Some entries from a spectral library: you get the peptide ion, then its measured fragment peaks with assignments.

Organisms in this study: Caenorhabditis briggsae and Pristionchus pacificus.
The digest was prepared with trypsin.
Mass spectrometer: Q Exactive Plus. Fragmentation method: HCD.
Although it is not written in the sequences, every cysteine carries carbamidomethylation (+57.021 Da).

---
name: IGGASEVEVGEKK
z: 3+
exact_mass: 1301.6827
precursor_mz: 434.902
m_z: [595.31,129.10,502.77,689.38,788.45,461.27,566.80,560.34,102.06,171.11,147.11,262.04,275.21,175.12,487.26,217.08,186.09,1004.53,104.05,185.16,917.50,538.29,143.12,110.07,189.09,141.07,608.32,130.09,586.30,402.16,421.25,322.19,273.12,233.10,120.08,101.07,136.08,515.25,315.67,671.36,280.67,526.77,384.15,511.26,261.09,201.12,480.26,653.30,426.20,199.07,159.09,129.07,213.16,336.19,115.05,170.06,737.36,173.13,159.08,492.29,171.15,593.34,333.19,215.14]
y: [100,31,28,26,25,23,22,20,19,18,18,16,16,15,13,13,11,11,11,11,10,10,10,10,9,9,9,9,9,8,8,7,7,7,7,7,7,7,7,7,6,6,6,6,6,6,6,6,6,5,5,5,5,5,5,5,5,5,4,4,4,4,4,4]
label: ["y12++","y1-H2O","y9++","y6","y7","y4","y11++","y5","imm(E)","b2","y1",null,"y2",null,null,"int(SE)","int(GGA)","y9",null,null,"y8","y10++","a2",null,"int(SE-CO)","int(AS-H2O)",null,"y1-NH3","y12-H2O++",null,null,null,"int(GGAS)",null,null,"int(GA-CO)",null,"b6",null,null,"y5++",null,null,null,null,null,null,null,null,"int(SE-H2O)",null,"int(GA)",null,"y6-H2O++","int(GG)",null,null,null,"int(AS)",null,null,null,null,null]
Match probability: 0.99